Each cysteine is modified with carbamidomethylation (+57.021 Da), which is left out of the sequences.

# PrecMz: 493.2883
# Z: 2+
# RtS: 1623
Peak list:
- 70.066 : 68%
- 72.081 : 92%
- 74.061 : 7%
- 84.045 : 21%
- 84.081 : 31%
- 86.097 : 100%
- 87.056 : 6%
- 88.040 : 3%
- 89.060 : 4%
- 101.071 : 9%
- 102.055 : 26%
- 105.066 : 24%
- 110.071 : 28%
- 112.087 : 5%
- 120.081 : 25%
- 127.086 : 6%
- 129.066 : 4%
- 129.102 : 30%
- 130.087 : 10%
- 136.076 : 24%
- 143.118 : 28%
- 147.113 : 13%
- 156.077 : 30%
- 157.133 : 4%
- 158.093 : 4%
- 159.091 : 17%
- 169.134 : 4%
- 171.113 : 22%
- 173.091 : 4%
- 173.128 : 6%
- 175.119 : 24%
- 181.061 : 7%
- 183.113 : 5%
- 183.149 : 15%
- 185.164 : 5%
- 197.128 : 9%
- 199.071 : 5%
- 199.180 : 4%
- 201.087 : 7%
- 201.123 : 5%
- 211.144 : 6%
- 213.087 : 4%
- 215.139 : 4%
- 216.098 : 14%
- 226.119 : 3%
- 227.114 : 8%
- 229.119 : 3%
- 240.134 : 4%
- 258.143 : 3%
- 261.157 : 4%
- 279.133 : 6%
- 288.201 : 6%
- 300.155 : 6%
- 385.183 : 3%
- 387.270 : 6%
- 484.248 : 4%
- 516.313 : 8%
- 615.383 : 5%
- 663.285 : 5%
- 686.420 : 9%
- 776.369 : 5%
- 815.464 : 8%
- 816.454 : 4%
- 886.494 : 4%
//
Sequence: VAEAVEVLR
Confidence in the match: very strong
Runners-up: none close
Error: +1.7 ppm
Share of listed intensity explained: 43%
Bond coverage: 8 of 8
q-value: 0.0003
Precursor neutral mass: 984.562 Da
Matched peaks: 72.081 (immonium V); 84.045 (immonium E-H2O); 86.097 (immonium L/I); 102.055 (immonium E); 112.087 (immonium R-NH3); 143.118 (a2); 158.093 (y1-NH3); 171.113 (b2); 175.119 (y1); 288.201 (y2); 300.155 (b3); 387.270 (y3); 516.313 (y4); 615.383 (y5); 686.420 (y6); 815.464 (y7); 886.494 (y8)

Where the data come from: Digestion was done with trypsin. The peptide ions were fragmented by HCD.